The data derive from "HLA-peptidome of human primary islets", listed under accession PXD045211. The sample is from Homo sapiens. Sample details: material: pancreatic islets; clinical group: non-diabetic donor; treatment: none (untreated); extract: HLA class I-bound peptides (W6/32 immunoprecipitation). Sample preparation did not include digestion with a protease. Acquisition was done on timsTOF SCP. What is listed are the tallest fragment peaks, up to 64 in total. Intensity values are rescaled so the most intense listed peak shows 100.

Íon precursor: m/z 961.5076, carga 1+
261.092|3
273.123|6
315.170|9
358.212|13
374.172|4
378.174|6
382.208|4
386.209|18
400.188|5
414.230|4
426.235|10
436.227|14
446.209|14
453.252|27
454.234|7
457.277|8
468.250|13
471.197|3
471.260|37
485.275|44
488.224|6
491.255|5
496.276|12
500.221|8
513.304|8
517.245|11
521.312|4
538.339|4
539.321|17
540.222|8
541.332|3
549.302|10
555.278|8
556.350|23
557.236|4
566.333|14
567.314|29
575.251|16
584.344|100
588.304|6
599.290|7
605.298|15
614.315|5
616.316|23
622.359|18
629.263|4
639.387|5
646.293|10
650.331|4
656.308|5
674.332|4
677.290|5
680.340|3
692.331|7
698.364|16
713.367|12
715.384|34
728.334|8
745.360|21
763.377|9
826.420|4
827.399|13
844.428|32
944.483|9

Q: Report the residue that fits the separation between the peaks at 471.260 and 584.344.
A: gap=113.084; residue=leucine or isoleucine (L/I); residue mass=113.084

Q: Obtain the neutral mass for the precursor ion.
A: 960.500 Da, calculated as (m/z − 1.00728) × 1.

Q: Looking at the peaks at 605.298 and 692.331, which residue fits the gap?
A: They sit 87.033 apart, and that matches serine (S) (residue mass 87.032).

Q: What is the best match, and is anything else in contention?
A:
1. VVASNIMEV - 99%

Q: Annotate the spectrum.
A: 378.174 is y(3), 491.255 is y(4), 605.298 is y(5), 692.331 is y(6), 763.377 is y(7), 471.260 is b(5), 584.344 is b(6), 715.384 is b(7), 844.428 is b(8), 674.332 is y(6)-H2O, 745.360 is y(7)-H2O, 453.252 is b(5)-H2O, 454.234 is b(5)-NH3, 566.333 is b(6)-H2O, 567.314 is b(6)-NH3, 698.364 is b(7)-NH3, 826.420 is b(8)-H2O, 827.399 is b(8)-NH3, 556.350 is a(6), 944.483 is precursor-NH3, 261.092 is internal-ME, 273.123 is internal-ASN, 315.170 is internal-SNI, 374.172 is internal-IME, 386.209 is internal-ASNI, 446.209 is internal-SNIM, 488.224 is internal-NIME

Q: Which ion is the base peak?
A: m/z 584.344: b(6), the first 6 residues (VVASNI), charge 1+.

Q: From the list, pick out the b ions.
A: b5, b6, b7 and b8.

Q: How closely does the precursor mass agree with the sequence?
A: The m/z calculates to 961.5023, so the error is +5.5 ppm.

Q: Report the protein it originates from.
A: 6-phosphofructo-2-kinase/fructose-2,6-bisphosphatase 3 (PFKFB3, Q16875), residues 160 to 168.